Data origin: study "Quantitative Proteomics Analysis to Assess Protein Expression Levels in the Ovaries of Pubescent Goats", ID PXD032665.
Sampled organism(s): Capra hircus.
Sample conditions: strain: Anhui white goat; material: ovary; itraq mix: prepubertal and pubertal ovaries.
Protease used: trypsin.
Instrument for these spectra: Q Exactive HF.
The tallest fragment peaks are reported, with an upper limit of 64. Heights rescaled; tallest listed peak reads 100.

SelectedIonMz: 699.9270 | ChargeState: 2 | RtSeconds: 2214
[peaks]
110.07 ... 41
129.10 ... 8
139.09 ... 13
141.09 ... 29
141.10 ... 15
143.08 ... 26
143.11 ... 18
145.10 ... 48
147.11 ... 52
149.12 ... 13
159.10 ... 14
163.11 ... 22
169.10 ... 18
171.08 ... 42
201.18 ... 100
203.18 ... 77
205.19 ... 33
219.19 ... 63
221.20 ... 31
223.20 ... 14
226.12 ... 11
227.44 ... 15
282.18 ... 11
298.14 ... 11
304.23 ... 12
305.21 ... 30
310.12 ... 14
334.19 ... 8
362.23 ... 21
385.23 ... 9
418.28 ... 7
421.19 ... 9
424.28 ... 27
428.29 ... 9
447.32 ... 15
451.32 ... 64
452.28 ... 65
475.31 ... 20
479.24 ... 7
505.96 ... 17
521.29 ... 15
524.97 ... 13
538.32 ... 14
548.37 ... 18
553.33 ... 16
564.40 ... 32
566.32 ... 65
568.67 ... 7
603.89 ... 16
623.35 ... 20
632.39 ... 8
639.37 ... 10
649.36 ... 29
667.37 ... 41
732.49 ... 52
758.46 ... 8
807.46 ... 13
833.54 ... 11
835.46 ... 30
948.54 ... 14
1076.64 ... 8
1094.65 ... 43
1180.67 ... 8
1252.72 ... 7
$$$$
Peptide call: (+304.21)-FNTPALK(+304.21)
Reliability: fairly high
Other candidates: -
Formula: C51[13C]14H107N15[15N]2O16 | Theoretical neutral mass: 1397.8492 Da | Precursor mass error: -7.0 ppm | Bonds covered: 5 of 6 | Protein: Tyrosine--tRNA ligase (YARS1, A0A452EL91) | Residues: 328-334 | Taxon: Capra hircus | Precursor neutral mass: 1397.839 Da
What each peak is: 452.28 (b1), 566.32 (b2), 451.32 (y1), 732.49 (y4), 667.37 (b3), 564.40 (y2), 305.21 (intact tag), 835.46 (b5), 649.36 (b3-H2O), 424.28 (a1), 948.54 (b6), 538.32 (a2), 807.46 (a5), 282.18 (int(PAL)), 833.54 (y5), 639.37 (a3)